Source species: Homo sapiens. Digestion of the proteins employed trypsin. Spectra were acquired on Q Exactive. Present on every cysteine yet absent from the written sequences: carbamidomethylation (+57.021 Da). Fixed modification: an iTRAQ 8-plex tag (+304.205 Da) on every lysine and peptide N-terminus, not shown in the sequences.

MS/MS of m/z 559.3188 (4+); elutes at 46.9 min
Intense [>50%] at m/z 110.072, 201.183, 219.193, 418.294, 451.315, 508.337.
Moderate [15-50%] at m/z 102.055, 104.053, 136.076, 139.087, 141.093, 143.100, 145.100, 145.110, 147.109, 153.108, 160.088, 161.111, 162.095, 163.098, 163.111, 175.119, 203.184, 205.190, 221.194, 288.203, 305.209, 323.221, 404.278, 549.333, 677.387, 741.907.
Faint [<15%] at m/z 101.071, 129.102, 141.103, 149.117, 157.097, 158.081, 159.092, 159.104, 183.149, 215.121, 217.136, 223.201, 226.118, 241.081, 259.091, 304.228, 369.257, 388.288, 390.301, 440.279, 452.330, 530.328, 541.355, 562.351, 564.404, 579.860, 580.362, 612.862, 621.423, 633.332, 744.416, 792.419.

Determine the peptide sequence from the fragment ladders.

Precursor m/z 559.3188 at 4+ works out to 2233.246 Da neutral mass.

Beginning at water plus a proton (19.018), read the y ions from the C-terminus:
y1 451.315: +432.297 = K(+304.21)
y2 508.337: +57.022 = G
y3 621.423: +113.086 = L/I
Spacing between the final y ion and MH+: 1612.83 = a stretch that the mass alone does not identify

b series from the N-terminal end, starting value H+ (1.007):
b1 418.294: +417.287 = L/I with the terminal +304.21
b2 549.333: +131.039 = M
b3 677.387: +128.054 = Q
b4 792.419: +115.032 = D

Across the two ladders, b 792.419 to the complement of y 621.423: 821.42 = a stretch that the mass alone does not identify

So far the sequence reads LMQD(821.42 Da)LGK, with masses in place of the unread parts. Leu and Ile weigh the same, so both are written L.

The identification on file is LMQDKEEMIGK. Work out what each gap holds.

K[iTRAQ8plex]EEM weighs 821.426, for the gap of 821.42.
Total: 2233.258 Da calculated, 2233.246 Da from the precursor.

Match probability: 0.99
Ion assignments: y1 (451.315); y2 (508.337); y3 (621.423); b1 (418.294); b2 (549.333); b3 (677.387); b4 (792.419); b5++ (612.862); b7++ (741.907); a1 (390.301); imm. Q (101.071); imm. E (102.055); imm. M (104.053); whole tag (305.209)